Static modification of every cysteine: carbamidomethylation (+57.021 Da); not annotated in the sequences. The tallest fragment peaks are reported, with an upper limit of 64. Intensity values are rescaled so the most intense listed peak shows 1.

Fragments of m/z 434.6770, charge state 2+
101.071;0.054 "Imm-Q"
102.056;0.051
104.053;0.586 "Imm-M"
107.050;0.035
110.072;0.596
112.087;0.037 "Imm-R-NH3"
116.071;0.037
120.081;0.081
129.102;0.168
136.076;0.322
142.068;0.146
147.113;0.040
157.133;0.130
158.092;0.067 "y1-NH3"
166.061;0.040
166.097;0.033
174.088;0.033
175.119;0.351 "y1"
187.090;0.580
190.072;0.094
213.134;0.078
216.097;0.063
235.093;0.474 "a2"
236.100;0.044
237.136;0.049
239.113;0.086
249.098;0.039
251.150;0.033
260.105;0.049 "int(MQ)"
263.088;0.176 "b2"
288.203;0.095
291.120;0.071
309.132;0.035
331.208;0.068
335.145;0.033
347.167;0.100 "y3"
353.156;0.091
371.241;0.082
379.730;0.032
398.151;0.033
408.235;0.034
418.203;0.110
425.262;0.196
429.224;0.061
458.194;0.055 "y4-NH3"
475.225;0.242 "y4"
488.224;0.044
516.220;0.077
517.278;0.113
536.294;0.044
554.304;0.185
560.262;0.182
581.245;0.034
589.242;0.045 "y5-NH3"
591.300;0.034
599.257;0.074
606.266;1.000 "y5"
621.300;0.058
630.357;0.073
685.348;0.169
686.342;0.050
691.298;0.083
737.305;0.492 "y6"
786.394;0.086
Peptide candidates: {"MMMQS[+27.9949]GR": "90%"}
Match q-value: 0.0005 | Measured neutral mass: 867.339 Da | Order not shown by the fragments: S5-G6

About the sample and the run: The sample was sourced from Mus musculus. The sample: genotype: wild type; material: heart; extract: integral membrane fraction (carbonate-extracted); time: adult. Cleavage enzyme: trypsin.